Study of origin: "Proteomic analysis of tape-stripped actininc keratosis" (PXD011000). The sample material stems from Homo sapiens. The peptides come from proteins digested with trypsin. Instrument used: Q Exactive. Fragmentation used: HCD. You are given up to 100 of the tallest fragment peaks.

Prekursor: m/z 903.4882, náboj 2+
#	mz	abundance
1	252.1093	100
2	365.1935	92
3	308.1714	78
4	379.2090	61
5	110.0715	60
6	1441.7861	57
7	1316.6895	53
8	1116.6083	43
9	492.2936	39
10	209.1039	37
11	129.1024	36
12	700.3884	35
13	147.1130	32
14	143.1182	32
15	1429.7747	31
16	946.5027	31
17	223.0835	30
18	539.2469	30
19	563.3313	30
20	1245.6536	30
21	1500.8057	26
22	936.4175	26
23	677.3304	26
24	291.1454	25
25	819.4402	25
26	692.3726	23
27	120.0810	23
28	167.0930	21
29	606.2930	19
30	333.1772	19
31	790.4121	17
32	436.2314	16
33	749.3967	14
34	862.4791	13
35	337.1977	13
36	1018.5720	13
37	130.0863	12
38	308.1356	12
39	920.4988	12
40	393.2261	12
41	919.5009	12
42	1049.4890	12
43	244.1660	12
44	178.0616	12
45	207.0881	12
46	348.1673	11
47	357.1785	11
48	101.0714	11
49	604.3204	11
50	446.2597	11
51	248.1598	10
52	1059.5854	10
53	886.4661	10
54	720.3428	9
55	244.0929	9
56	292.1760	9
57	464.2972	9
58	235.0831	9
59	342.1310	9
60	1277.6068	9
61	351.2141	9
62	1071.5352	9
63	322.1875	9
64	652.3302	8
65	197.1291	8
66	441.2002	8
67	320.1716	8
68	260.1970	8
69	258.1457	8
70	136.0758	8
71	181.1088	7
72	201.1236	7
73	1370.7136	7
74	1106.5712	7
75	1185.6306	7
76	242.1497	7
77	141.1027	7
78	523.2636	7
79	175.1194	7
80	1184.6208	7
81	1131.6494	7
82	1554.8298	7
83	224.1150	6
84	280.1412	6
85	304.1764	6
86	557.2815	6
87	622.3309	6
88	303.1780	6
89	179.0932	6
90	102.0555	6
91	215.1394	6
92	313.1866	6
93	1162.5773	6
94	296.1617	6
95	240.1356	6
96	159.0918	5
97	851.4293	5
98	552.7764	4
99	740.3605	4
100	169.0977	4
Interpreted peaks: 147.1130 y1 +K; 260.1970 y2 +I; 700.3884 y6; 886.4661 y7 +W; 1071.5352 y9 +NA; 1184.6208 y10 +L; 1441.7861 y13 +ASV; 252.1093 b2 +[+57.0215]-GH; 365.1935 b3 +I; 436.2314 b4 +A; 523.2636 b5 +S; 622.3309 b6 +V; 920.4988 b9 +LNA; 1106.5712 b10 +W; 129.1024 y1-H2O; 130.0863 y1-NH3; 604.3204 b6-H2O; 1185.6306 b11-H2O; 224.1150 a2; 337.1977 a3; 240.1356 internal-ASV-H2O; 258.1457 internal-ASV; 322.1875 internal-HIA; 342.1310 internal-PED; 441.2002 internal-PEDV; 102.0555 Imm-E; 110.0715 Imm-H; 159.0918 Imm-W
Leading candidate: [+57.0215]-GHIASVLNAWPEDVIK [long shot, 25%]; or GH[+57.0215]IASVLNAWPEDVIK [long shot, 15%]
Too few site-determining ions to place the modification firmly.
Neutral mass: 1804.962 Da